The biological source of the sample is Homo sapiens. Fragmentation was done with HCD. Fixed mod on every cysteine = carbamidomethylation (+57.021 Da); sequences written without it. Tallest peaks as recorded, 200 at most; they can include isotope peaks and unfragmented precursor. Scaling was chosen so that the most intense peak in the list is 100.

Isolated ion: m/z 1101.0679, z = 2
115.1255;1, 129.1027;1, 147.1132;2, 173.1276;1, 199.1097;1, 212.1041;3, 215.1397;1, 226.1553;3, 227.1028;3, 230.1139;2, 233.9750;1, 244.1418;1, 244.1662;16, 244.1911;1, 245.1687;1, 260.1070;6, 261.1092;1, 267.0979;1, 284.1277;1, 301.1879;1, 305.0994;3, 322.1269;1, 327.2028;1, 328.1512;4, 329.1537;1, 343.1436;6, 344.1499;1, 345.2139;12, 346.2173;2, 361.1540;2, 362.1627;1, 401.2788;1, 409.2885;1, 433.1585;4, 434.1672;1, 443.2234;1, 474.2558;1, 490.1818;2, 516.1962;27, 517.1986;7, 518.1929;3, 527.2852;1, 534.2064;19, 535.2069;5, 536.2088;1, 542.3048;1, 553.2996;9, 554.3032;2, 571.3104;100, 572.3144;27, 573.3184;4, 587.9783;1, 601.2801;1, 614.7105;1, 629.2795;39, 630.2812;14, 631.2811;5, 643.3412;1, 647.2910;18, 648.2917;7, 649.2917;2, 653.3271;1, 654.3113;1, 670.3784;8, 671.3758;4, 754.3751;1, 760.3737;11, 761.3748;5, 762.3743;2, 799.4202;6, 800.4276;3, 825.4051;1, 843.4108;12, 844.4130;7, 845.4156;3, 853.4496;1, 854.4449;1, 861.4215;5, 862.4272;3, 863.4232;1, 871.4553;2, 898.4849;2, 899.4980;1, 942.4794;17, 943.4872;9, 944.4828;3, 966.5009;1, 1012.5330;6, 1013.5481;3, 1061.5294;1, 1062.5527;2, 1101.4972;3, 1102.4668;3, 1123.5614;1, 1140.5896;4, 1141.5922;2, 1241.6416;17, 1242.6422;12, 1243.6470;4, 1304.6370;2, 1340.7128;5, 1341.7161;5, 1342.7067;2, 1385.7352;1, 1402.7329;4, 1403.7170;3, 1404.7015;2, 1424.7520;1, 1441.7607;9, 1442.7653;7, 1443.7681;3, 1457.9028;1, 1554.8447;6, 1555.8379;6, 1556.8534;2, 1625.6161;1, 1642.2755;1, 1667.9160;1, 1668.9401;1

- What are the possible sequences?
  (ac)-MMQTLLTVTQNVEVPETPK (secure)

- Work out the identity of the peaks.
  y5 (571.3104), b5-H2O (629.2795), y5 isotope (572.3144), b4-H2O (516.1962), b4 (534.2064), b5 (647.2910), b8-H2O (942.4794), y11 (1241.6416), y2 (244.1662), b5-H2O isotope (630.2812), b7-H2O (843.4108), y3 (345.2139), y11 isotope (1242.6422), b6 (760.3737), y13 (1441.7607), y5-H2O (553.2996), b8-H2O isotope (943.4872), y6 (670.3784), y13 isotope (1442.7653), b4-H2O isotope (517.1986), b7-H2O isotope (844.4130), b5 isotope (648.2917), int MQT-H2O (343.1436), y7 (799.4202), int MQ (260.1070), y9 (1012.5330), y14 isotope (1555.8379), y14 (1554.8447), y12 (1340.7128), b5-H2O 2nd isotope (631.2811), b6 isotope (761.3748), b4 isotope (535.2069), b7 (861.4215), y12 isotope (1341.7161), int PET (328.1512), y6 isotope (671.3758), y10 (1140.5896), y5 2nd isotope (573.3184), b3 (433.1585), y11 2nd isotope (1243.6470), int QT-H2O (212.1041), b8-H2O 2nd isotope (944.4828), y13 2nd isotope (1443.7681), int PE (227.1028), b7 isotope (862.4272), y2-H2O (226.1553), b2 (305.0994), y7 isotope (800.4276), b7-H2O 2nd isotope (845.4156), b5 2nd isotope (649.2917), y8 (898.4849), b6 2nd isotope (762.3743), y1 (147.1132), int QT (230.1139), y14 2nd isotope (1556.8534), y3 isotope (346.2173), y10 isotope (1141.5922), int MQT (361.1540), y5-H2O isotope (554.3032), y2 isotope (245.1687), y1-H2O (129.1027), y15 (1667.9160), y4 (474.2558), b7 2nd isotope (863.4232), y10-NH3 (1123.5614), y3-H2O (327.2028), b4 2nd isotope (536.2088), int VTQN (443.2234), int TP (199.1097), int PET isotope (329.1537), int MQT-H2O isotope (344.1499), int MQ isotope (261.1092), int TL (215.1397)

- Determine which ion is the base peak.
  The annotation at m/z 571.3104 is y5, which stands for the last 5 residues (PETPK), charge 1+.